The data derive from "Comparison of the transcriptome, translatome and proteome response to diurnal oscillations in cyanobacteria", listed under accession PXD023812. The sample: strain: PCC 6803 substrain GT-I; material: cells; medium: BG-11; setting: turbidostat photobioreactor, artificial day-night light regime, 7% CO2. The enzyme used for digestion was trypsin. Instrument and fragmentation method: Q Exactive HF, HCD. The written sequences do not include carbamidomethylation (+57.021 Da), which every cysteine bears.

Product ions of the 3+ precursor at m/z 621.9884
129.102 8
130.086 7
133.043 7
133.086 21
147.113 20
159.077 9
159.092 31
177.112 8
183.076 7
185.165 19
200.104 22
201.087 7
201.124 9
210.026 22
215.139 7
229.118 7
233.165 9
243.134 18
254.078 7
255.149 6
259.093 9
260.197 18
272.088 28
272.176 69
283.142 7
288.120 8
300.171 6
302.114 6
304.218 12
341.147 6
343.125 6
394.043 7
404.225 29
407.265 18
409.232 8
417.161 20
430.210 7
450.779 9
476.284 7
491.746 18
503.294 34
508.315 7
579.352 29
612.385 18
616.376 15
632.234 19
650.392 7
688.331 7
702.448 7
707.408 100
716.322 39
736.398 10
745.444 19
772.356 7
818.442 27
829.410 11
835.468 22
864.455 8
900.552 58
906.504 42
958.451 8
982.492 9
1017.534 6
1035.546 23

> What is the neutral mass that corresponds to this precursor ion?
1862.943 Da, the result of (m/z minus 1.00728) times 3.

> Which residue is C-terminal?
The residue is lysine (K).

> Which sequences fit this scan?
WISAEEIEAQGAATFLK
ID confidence: 0.99
Close rivals: none found

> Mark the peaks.
y1 (147.113), y2 (260.197), y3 (407.265), y4 (508.315), y5 (579.352), y6 (650.392), y7 (707.408), y8 (835.468), y9 (906.504), y10 (1035.546), b2 (300.171), b6 (716.322), b7 (829.410), b8 (958.451), y1-H2O (129.102), y1-NH3 (130.086), y8-NH3 (818.442), y8-H2O++ (409.232), y10-H2O (1017.534), a2 (272.176), a6 (688.331), internal-SA (159.077), internal-AE-H2O (183.076), internal-AQ (200.104), internal-AE (201.087), internal-IS (201.124), internal-EI-CO (215.139), internal-EI (243.134), internal-EE (259.093), internal-SAE (288.120), internal-SAEE (417.161), Imm-W (159.092)

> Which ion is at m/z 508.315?
The ion y4 gives the peak at m/z 508.315; it corresponds to the last 4 residues (TFLK), charge 1+.